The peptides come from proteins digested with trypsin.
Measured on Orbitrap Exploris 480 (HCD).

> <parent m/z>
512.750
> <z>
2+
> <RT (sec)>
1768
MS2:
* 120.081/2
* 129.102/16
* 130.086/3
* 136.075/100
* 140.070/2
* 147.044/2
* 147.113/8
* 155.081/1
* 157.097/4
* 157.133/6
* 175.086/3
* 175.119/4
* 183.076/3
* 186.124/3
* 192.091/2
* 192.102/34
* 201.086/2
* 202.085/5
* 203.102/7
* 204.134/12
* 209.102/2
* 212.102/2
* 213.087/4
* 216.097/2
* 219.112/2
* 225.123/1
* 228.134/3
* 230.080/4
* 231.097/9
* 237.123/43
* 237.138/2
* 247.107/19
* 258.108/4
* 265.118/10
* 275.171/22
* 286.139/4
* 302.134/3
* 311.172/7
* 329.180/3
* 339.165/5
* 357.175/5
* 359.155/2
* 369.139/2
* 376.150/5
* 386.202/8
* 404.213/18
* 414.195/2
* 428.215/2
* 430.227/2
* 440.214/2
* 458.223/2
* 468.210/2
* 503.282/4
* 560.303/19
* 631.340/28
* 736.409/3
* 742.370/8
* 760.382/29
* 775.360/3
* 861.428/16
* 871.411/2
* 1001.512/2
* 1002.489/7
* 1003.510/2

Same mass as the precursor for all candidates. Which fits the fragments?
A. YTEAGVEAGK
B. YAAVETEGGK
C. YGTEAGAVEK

Candidate A.

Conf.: 99%
Peak annotations:
m/z 129.10: y1-18
m/z 130.09: y1-17
m/z 136.08: imm Y
m/z 147.11: y1
m/z 157.10: internal GV
m/z 183.08: internal EA-18
m/z 186.12: y2-18
m/z 201.09: internal EA
m/z 203.10: internal TE-28
m/z 204.13: y2
m/z 213.09: internal TE-18
m/z 228.13: internal AGV
m/z 231.10: internal TE
m/z 237.12: a2
m/z 247.11: b2-18
m/z 258.11: internal EAG
m/z 265.12: b2
m/z 275.17: y3
m/z 286.14: internal GVE
m/z 302.13: internal TEA
m/z 357.18: internal EAGV
m/z 359.16: internal TEAG
m/z 376.15: b3-18
m/z 386.20: y4-18
m/z 404.21: y4
m/z 503.28: y5
m/z 560.30: y6
m/z 631.34: y7
m/z 742.37: y8-18
m/z 760.38: y8
m/z 861.43: y9